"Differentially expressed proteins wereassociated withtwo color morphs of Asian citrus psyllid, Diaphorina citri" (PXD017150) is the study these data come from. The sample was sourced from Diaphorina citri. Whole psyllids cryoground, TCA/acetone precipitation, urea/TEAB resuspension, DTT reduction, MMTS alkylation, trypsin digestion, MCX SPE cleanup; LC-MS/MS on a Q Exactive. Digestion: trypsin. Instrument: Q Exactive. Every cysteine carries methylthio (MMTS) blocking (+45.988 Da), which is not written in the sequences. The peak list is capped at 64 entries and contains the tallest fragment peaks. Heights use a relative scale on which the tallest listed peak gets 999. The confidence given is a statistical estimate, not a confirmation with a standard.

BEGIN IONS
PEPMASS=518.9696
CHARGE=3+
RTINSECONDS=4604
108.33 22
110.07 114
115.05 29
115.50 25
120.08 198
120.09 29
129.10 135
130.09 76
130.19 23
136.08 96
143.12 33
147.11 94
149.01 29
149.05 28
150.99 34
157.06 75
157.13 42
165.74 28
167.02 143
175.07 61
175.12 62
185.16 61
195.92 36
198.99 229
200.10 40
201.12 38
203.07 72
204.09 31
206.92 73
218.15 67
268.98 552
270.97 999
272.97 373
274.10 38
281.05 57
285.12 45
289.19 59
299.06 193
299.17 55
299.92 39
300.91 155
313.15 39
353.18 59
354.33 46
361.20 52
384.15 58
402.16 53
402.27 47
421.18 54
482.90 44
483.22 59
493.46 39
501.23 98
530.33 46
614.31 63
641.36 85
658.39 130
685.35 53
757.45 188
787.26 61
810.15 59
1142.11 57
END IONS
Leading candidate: SDGAAVLALVQQLAAK (confidence 99%)
Modifications: none
Precursor error: +6.0 ppm
Explained intensity: 26%
Backbone bonds with an ion: 12 of 15
Ion assignments:
mz,ion
147.11,y1
218.15,y2
289.19,y3
402.27,y4
530.33,y5
658.39,y6
757.45,y7
203.07,b2
402.16,b5
501.23,b6
614.31,b7
685.35,b8
129.10,y1-18
130.09,y1-17
201.12,y2-17
641.36,y6-17
384.15,b5-18
483.22,b6-18
175.07,a2
200.10,int. GAA
299.17,int. GAAV